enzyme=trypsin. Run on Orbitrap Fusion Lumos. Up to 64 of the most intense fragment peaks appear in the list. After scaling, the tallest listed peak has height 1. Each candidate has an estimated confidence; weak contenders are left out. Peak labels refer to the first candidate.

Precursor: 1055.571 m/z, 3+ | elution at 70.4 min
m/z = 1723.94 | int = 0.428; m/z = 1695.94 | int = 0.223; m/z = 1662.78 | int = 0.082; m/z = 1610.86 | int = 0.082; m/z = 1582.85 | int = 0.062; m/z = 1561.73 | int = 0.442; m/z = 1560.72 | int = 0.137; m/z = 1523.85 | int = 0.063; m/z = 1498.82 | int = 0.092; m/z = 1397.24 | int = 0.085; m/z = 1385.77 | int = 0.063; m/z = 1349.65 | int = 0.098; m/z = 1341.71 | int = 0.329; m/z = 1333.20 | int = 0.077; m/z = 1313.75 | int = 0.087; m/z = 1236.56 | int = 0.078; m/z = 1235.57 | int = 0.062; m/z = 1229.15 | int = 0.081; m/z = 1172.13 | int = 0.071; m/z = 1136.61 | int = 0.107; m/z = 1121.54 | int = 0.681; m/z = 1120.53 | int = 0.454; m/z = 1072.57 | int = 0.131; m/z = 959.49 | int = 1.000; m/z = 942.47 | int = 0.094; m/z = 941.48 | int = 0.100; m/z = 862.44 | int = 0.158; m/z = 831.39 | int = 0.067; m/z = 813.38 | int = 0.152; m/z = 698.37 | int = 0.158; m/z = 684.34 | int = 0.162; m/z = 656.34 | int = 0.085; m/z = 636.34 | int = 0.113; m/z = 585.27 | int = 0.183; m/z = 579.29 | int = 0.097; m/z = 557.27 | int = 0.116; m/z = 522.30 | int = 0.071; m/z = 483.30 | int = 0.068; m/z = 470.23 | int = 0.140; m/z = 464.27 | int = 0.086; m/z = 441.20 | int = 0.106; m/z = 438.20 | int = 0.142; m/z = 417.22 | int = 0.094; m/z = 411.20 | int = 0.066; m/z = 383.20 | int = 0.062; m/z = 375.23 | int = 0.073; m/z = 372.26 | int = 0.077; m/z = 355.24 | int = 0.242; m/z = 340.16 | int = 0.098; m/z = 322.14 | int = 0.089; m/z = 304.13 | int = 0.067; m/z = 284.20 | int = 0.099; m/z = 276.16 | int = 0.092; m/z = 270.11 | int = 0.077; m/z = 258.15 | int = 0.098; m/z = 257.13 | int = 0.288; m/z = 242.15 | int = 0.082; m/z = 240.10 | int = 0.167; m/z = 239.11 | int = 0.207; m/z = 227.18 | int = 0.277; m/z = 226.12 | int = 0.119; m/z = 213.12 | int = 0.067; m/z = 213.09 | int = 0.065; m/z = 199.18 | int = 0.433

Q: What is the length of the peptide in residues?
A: 28 residues.

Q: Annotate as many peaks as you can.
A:
  959.49 y8
  199.18 a2
  1341.71 y24²⁺
  227.18 b2
  355.24 b3
  585.27 PPENF internal
  684.34 PPENFV internal
  862.44 y7
  438.20 PPEN internal
  1072.57 y9
  636.34 y5
  1136.61 y20²⁺
  941.48 y8-H2O
  284.20 LGI internal
  258.15 y2-H2O
  340.16 PQN internal
  942.47 y8-NH3
  276.16 y2
  1397.24 y25-NH3²⁺
  242.15 ALG internal
  1229.15 y22²⁺
  1333.20 y24-NH3²⁺
  375.23 y3
  522.30 y4
  1172.13 y21²⁺
  483.30 b4
  411.20 PQNA internal
  1523.85 y14
  1582.85 precursor²⁺
  383.20 y6²⁺

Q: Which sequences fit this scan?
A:
  LIQQPQNASMFINRPALGILPPENFVEK 0.99